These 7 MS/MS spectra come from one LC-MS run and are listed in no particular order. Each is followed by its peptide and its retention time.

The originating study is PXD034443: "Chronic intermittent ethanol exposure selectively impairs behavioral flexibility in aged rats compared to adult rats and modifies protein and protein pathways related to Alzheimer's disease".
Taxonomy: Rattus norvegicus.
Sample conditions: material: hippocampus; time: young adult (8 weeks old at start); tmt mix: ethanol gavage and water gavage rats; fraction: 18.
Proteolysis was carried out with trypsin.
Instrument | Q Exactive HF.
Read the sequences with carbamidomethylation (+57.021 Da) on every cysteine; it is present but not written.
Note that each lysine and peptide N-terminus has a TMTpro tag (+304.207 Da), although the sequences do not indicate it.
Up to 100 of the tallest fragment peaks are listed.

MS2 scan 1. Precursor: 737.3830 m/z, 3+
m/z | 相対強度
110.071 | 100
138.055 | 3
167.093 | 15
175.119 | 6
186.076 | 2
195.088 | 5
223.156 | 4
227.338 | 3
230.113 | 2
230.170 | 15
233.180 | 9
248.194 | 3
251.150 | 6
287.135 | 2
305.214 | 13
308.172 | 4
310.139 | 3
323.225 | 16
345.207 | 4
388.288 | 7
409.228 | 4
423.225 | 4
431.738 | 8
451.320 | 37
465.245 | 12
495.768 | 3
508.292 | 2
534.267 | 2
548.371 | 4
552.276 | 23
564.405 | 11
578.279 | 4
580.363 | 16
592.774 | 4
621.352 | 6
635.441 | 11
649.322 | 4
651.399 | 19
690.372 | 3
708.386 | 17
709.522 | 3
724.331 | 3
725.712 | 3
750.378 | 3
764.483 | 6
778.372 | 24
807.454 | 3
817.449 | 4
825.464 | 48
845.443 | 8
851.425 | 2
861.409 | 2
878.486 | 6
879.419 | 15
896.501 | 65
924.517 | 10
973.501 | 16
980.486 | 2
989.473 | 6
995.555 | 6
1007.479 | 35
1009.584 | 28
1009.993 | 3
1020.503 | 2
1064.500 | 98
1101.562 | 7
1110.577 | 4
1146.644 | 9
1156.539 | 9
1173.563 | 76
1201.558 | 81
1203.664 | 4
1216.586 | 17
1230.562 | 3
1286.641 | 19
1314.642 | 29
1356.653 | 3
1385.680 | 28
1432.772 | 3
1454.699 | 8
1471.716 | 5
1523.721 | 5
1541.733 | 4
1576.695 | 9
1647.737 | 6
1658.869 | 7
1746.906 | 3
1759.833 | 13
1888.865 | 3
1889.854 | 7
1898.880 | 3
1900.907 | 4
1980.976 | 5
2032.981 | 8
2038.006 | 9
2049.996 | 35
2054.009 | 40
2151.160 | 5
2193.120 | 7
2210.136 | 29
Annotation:
110.071  imm H
1064.500  b7
1201.558  b8
1173.563  a8
896.501  y6
825.464  y5
451.320  y1
1007.479  b6
2210.136  p
1314.642  b9
1009.584  y7
1385.680  b10
778.372  b4
552.276  b2
1286.641  a9
651.399  y3
580.363  y2
167.093  GH-28 internal
879.419  b5
1759.833  b14
305.214  intact tag
465.245  b1
1146.644  y8
1454.699  b11-18
1658.869  y13
878.486  y6-18
989.473  b6-18
251.150  HL internal
195.088  GH internal
1203.664  y9
592.774  b8-17(2+)
308.172  GHL internal
223.156  HL-28 internal
1541.733  b12-18
807.454  y5-18
750.378  a4
1432.772  y11
230.113  TQ internal
287.135  TQG internal
851.425  a5
861.409  b5-18
534.267  b2-18
Suggested sequence: CSPETQGHLASSAEK, confident, 99%
Elution time: 31.1 minutes

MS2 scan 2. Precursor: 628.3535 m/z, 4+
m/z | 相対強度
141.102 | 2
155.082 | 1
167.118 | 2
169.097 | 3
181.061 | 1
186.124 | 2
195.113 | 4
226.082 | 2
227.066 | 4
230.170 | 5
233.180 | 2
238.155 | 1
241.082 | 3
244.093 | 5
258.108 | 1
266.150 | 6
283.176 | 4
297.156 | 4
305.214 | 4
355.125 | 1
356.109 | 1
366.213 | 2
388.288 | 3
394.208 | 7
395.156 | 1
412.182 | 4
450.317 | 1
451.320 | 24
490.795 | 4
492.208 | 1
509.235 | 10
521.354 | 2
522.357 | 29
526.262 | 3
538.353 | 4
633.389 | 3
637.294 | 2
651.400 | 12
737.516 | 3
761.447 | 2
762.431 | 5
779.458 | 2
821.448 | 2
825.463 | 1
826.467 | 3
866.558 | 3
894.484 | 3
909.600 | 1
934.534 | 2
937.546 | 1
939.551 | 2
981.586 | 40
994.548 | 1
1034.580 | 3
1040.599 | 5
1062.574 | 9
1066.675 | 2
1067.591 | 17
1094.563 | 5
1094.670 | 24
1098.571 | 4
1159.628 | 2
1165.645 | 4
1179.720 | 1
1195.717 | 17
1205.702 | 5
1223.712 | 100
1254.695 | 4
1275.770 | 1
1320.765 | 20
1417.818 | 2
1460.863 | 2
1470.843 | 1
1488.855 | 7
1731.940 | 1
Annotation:
1223.712  b5
981.586  b3
522.357  y2
451.320  y1
1094.670  b4
1320.765  b6
1195.717  a5
651.400  y3
509.235  PPAQD internal
394.208  PPAQ internal
1488.855  b8
266.150  PPA internal
762.431  y4-17
244.093  QD internal
1205.702  b5-18
195.113  PP internal
297.156  PAQ internal
412.182  PAQD internal
305.214  intact tag
894.484  y5
737.516  b1
866.558  b2
169.097  PA internal
633.389  y3-18
779.458  y4
637.294  PPAQDQ internal
761.447  y4-18
1066.675  a4
141.102  PA-28 internal
1460.863  a8
1417.818  b7
167.118  PP-28 internal
1731.940  b10
1470.843  b8-18
258.108  QE internal
Suggested sequence: KEDLEPPAQDQEAK, confident, 99%
Elution time: 44.3 minutes

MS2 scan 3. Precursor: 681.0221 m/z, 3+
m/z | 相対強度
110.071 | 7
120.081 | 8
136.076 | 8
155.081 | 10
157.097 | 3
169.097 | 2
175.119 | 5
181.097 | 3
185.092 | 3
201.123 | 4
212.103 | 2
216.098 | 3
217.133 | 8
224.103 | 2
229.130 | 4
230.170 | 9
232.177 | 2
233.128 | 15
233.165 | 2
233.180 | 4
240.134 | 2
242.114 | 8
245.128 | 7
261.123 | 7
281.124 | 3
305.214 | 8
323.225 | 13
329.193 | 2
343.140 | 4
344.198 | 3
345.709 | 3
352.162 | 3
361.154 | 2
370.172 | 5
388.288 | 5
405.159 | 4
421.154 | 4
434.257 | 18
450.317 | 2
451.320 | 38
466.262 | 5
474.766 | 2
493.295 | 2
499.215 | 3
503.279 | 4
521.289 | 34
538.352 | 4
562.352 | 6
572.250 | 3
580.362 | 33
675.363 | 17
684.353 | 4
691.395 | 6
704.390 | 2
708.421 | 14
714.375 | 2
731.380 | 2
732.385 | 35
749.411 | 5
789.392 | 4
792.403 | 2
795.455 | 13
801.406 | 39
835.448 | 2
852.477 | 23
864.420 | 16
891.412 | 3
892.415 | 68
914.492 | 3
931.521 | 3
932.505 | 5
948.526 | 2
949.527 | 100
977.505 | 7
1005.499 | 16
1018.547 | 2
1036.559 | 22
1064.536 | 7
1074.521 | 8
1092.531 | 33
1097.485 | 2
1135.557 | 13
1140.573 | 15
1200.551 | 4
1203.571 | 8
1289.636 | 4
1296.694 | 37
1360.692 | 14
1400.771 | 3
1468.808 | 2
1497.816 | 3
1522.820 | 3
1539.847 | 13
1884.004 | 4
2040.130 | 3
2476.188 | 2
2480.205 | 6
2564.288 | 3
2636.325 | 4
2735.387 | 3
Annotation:
949.527  y6
892.415  b6
451.320  y1
732.385  b5
521.289  b2
1092.531  b8
580.362  y2
852.477  y5
1036.559  y7
434.257  b1
675.363  b4
1005.499  b7
864.420  a6
708.421  y3
795.455  y4
155.081  PG internal
242.114  SPG internal
1074.521  b8-18
305.214  intact tag
1064.536  a8
977.505  a7
691.395  y3-17
562.352  y2-18
370.172  PGSQ internal
932.505  y6-17
466.262  y6-18(2+)
201.123  IS internal
503.279  b2-18
499.215  PGSQE internal
157.097  SP-28 internal
185.092  SP internal
216.098  SQ internal
345.709  y3-18(2+)
931.521  y6-18
572.250  PGGCIS internal
224.103  SPG-18 internal
714.375  b5-18
704.390  a5
835.448  y5-17
493.295  a2
361.154  CIS internal
1018.547  y7-18
212.103  PGG internal
Suggested sequence: ESPGGCISPGSQEK, confident, 99%
Elution time: 39.7 minutes

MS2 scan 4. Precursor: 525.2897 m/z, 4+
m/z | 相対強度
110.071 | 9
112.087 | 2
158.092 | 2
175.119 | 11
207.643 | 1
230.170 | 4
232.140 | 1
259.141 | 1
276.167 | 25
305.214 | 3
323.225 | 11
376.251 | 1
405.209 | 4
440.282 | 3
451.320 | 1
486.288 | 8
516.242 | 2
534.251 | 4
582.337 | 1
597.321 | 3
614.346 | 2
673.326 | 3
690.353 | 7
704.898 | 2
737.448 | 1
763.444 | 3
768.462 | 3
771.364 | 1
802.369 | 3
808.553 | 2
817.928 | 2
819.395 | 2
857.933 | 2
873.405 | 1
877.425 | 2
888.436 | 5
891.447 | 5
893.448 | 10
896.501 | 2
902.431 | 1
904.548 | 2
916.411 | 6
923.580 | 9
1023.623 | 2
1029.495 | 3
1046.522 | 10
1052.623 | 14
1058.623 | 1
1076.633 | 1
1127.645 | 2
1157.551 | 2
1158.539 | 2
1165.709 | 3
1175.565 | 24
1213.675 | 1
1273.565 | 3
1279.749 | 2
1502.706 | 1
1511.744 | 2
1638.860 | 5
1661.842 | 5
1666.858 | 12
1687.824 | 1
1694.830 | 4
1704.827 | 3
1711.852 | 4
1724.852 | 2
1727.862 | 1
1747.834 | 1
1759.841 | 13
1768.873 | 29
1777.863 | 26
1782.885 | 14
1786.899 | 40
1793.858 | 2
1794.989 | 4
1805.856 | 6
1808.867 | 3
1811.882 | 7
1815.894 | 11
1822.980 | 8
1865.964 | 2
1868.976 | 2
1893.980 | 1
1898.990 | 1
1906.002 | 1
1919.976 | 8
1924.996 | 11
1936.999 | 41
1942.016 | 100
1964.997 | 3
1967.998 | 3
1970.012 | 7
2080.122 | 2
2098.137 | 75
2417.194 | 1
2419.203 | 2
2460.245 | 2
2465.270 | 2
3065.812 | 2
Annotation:
2098.137  p
276.167  y2
1175.565  y9
1052.623  b4
175.119  y1
1046.522  y8
923.580  b3
1822.980  b10
690.353  y5
916.411  y7-17
534.251  y4
1794.989  a10
405.209  y3
305.214  intact tag
1165.709  b5
802.369  y6-17
1029.495  y8-17
673.326  y5-17
1273.565  y10-17
112.087  imm R-17
1279.749  b6
808.553  b2
1158.539  y9-17
1157.551  y9-18
158.092  y1-17
704.898  b7(2+)
516.242  y4-18
819.395  y6
1906.002  b11-18
376.251  b1
259.141  y2-17
Suggested sequence: AKDELNEREETR, confident, 99%
Elution time: 27.0 minutes

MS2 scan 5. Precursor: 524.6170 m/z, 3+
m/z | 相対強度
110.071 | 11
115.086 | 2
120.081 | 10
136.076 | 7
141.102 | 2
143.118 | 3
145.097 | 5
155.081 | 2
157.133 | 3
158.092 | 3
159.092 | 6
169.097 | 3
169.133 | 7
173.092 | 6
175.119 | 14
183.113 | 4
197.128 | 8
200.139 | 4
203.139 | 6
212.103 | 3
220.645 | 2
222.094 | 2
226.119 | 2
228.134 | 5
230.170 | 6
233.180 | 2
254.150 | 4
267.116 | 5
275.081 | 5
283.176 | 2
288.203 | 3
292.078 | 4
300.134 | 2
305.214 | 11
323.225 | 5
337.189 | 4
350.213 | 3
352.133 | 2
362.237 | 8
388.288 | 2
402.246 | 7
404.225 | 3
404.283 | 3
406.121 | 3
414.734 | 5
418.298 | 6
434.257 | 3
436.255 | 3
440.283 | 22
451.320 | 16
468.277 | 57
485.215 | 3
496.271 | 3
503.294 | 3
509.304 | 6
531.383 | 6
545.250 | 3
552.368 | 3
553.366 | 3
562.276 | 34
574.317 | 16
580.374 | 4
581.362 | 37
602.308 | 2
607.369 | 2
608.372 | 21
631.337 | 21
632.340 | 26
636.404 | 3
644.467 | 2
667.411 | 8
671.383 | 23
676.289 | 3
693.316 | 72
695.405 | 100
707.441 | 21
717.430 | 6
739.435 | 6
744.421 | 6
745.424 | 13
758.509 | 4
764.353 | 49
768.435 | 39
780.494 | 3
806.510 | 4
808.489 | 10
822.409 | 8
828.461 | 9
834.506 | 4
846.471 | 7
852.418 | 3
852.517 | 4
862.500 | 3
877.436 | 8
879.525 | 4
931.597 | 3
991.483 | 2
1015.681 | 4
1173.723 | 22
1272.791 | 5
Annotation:
695.405  b3
693.316  y5
468.277  b1
764.353  y6
581.362  b2
562.276  y4
440.283  a1
175.119  y1
305.214  intact tag
808.489  b4
667.411  a3
877.436  y7
136.076  imm Y
402.246  y3
228.134  LN internal
275.081  CN internal
879.525  b5
200.139  LN-28 internal
292.078  MC internal
158.092  y1-17
676.289  y5-17
545.250  y4-17
862.500  b5-17
553.366  a2
288.203  y2
780.494  a4
406.121  MCN internal
991.483  y8
Suggested sequence: YLNLAMCNLR, confident, 99%
Likely co-fragmented peptide: FGVVVPPAVAGTR/3 at m/z 525.32, with y4 404.225, y5 503.294, b2 509.304, b3 608.372, y7 671.383, b4 707.441, y8 768.435, b5 806.510
Elution time: 76.4 minutes

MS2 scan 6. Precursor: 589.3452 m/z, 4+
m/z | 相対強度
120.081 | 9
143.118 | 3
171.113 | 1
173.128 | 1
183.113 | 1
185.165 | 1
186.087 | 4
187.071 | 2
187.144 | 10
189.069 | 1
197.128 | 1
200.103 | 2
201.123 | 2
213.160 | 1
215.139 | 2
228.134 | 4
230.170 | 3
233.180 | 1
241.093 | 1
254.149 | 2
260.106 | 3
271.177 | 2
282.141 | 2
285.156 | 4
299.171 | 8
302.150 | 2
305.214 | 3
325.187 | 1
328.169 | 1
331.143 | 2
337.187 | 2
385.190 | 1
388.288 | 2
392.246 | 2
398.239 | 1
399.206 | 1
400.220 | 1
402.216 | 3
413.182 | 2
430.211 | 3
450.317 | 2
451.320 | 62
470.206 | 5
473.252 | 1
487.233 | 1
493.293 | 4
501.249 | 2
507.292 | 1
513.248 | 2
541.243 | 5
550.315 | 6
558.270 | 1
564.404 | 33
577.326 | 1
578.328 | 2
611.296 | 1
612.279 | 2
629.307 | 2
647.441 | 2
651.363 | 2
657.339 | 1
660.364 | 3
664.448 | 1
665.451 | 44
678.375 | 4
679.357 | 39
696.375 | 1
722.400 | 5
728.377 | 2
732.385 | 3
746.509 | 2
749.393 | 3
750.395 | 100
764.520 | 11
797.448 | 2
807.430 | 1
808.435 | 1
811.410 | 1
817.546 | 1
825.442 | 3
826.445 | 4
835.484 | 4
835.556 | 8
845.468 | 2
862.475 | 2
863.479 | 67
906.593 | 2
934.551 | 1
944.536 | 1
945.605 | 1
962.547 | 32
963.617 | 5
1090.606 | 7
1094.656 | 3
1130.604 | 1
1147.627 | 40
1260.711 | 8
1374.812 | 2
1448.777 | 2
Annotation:
750.395  b5
863.479  b6
451.320  y1
665.451  y3
1147.627  b9
679.357  b4
564.404  y2
962.547  b7
764.520  y4
187.144  TL-28 internal
299.171  QGL internal
835.556  y5
1260.711  b10
1090.606  b8
550.315  b3
963.617  y7
722.400  a5
186.087  QG internal
835.484  a6
493.293  b2
285.156  VQG internal
228.134  VQ internal
430.211  QGLM internal
260.106  MGA internal
732.385  b5-18
1094.656  y8
305.214  intact tag
143.118  GL-28 internal
392.246  b1
651.363  a4
200.103  GAA internal
845.468  b6-18
746.509  y4-18
1374.812  y11-18
331.143  MGAA internal
647.441  y3-18
906.593  y6
215.139  TL internal
187.071  GE internal
1448.777  b12
201.123  VT internal
945.605  y7-18
1130.604  b9-17
817.546  y5-18
189.069  MG internal
171.113  GL internal
185.165  LV-28 internal
934.551  a7
944.536  b7-18
213.160  LV internal
398.239  LVQG internal
173.128  VT-28 internal
197.128  TL-18 internal
183.113  VT-18 internal
Suggested sequence: STGEALVQGLMGAAVTLK, confident, 99%
Elution time: 99.1 minutes

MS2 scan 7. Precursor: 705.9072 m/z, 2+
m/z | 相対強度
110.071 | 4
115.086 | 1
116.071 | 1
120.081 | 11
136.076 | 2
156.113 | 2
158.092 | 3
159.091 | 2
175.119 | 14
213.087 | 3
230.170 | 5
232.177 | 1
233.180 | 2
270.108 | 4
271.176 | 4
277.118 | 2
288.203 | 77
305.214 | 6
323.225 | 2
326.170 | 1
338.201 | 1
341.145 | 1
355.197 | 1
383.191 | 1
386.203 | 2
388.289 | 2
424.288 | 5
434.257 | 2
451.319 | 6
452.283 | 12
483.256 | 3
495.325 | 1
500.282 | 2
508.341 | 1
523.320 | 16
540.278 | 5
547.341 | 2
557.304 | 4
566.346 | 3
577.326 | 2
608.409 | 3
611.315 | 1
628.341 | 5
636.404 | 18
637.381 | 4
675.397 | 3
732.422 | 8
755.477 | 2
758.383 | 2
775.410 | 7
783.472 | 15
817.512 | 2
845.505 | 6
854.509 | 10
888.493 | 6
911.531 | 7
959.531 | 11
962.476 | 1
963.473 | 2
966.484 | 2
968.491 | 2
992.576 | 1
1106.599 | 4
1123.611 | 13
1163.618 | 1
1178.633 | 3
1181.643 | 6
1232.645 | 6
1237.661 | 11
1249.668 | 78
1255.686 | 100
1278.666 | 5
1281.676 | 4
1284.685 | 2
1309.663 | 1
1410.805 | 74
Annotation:
288.203  y2
1410.805  p
636.404  b3
523.320  b2
783.472  b4
175.119  y1
1123.611  b8
452.283  b1
959.531  y9
120.081  imm F
854.509  b5
775.410  y7
911.531  b6
305.214  intact tag
888.493  y8
424.288  a1
540.278  y5-17
628.341  y6
271.176  y2-17
557.304  y5
270.108  GPD internal
608.409  a3
483.256  y4-17
158.092  y1-17
755.477  a4
386.203  y3-17
758.383  y7-17
500.282  y4
611.315  y6-17
495.325  a2
341.145  AGPD internal
383.191  GPDL internal
326.170  PDL internal
Suggested sequence: FAIFAGPDLR, confident, 99%
Elution time: 85.9 minutes